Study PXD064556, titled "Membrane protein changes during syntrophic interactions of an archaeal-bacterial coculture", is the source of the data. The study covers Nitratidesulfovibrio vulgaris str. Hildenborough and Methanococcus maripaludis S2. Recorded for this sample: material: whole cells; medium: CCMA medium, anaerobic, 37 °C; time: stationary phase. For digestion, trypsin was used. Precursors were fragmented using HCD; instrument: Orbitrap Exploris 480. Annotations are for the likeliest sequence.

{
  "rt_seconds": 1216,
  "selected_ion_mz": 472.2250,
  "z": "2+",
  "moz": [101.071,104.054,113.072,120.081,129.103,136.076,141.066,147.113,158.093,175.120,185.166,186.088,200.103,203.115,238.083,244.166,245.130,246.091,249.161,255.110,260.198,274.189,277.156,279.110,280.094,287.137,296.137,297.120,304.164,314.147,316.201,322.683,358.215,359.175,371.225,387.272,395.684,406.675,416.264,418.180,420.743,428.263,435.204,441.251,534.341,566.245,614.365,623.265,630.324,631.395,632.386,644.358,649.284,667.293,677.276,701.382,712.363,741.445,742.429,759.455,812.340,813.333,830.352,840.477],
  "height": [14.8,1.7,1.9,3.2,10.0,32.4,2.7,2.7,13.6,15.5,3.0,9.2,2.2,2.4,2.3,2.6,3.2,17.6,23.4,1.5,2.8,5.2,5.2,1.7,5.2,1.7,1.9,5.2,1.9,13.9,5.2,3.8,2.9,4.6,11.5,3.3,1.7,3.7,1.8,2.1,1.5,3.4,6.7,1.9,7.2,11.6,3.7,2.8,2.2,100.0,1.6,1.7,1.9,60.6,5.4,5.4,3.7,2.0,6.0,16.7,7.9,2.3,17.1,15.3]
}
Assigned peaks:
- y1, 175.120
- y2, 304.164
- y3, 435.204
- y4, 566.245
- y5, 667.293
- y6, 830.352
- b2, 277.156
- y1-NH3, 158.093
- y2-NH3, 287.137
- y3-NH3, 418.180
- y5-H2O, 649.284
- y6-H2O, 812.340
- y6-NH3, 813.333
- y6-H2O²⁺, 406.675
- a2, 249.161
- imm. M, 104.054
- imm. Y, 136.076
First choice: LYTMMER
How sure: firm, 99%
Precursor error: +5.4 ppm; Explained intensity: 39%; Backbone bonds with an ion: 6 of 6; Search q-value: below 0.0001; Protein: ATP-dependent protease ATPase subunit HslU (hslU, Q72C17); Position in protein: 393-399; Residues whose order the peaks leave open: none